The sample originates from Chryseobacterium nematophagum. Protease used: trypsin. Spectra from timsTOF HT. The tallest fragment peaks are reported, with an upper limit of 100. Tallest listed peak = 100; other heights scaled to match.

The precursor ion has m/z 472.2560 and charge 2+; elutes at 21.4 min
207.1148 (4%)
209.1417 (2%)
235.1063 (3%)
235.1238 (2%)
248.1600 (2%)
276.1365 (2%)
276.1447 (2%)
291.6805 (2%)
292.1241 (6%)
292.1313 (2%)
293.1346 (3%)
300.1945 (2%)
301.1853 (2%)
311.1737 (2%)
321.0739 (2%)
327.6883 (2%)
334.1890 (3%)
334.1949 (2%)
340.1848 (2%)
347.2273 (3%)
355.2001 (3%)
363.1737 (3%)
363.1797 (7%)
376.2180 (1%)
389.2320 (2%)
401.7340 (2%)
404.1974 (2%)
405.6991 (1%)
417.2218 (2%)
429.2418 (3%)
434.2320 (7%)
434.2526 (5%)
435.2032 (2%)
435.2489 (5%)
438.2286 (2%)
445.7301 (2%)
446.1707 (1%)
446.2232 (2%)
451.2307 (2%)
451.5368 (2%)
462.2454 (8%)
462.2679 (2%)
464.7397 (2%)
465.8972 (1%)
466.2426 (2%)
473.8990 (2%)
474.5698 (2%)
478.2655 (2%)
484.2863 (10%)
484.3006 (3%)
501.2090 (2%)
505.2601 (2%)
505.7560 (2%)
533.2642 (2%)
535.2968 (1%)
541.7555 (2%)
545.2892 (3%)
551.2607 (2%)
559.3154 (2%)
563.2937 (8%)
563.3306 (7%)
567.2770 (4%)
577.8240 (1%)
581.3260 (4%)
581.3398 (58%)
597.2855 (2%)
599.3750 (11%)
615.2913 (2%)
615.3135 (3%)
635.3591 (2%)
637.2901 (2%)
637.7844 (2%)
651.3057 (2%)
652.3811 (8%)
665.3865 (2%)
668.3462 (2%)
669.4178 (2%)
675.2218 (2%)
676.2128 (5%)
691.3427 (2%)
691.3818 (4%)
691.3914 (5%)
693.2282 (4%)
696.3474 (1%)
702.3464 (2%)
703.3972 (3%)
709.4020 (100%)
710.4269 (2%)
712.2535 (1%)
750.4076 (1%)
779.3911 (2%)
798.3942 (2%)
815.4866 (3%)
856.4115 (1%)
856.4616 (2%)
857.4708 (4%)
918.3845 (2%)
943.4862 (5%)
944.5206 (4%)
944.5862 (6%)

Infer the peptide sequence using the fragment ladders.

From precursor m/z 472.2560 and charge 2+, the neutral mass comes to 942.497 Da.

In the y series, reading runs from the C-terminus and begins at water plus a proton (19.018):
y2 248.1600: +229.1422 = a mass that would fit K + T
y3 347.2273: +99.0673 = V
y4 484.2863: +137.0590 = H
y5 581.3398: +97.0535 = P
y6 652.3811: +71.0413 = A
y7 709.4020: +57.0209 = G
y8 856.4616: +147.0596 = F
The last y ion falls 87.04 short of MH+, which corresponds to S

In the b series, reading runs from the N-terminus and begins at a proton (1.007):
b2 235.1063: +234.0990 = a mass that would fit A + Y, or F + S, or H + P
b3 292.1313: +57.0250 = G
b 597.2855: +305.1542 = a gap of unknown composition
b 696.3474: +99.0619 = V
MH+ - H2O - last b ion: 229.15 = a mass that would fit K + T

Sequence with mass gaps: SFGAPHV<gap 229.1422>.

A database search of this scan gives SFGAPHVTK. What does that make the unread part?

TK accounts for the 229.1422 gap (calc. 229.143).
Its calculated mass is 942.492 Da, and the precursor gives 942.497.

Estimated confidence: 0.99
Annotated peaks: 207.1148 -> a2, 235.1063 -> b2, 248.1600 -> y2, 292.1313 -> b3, 334.1890 -> int PHV, 347.2273 -> y3, 355.2001 -> y7^2, 363.1797 -> int GAPH, 484.2863 -> y4, 563.3306 -> y5-H2O, 581.3398 -> y5, 597.2855 -> b6, 635.3591 -> y6-NH3, 652.3811 -> y6, 668.3462 -> a7, 691.3914 -> y7-H2O, 696.3474 -> b7, 709.4020 -> y7, 779.3911 -> b8-H2O, 856.4616 -> y8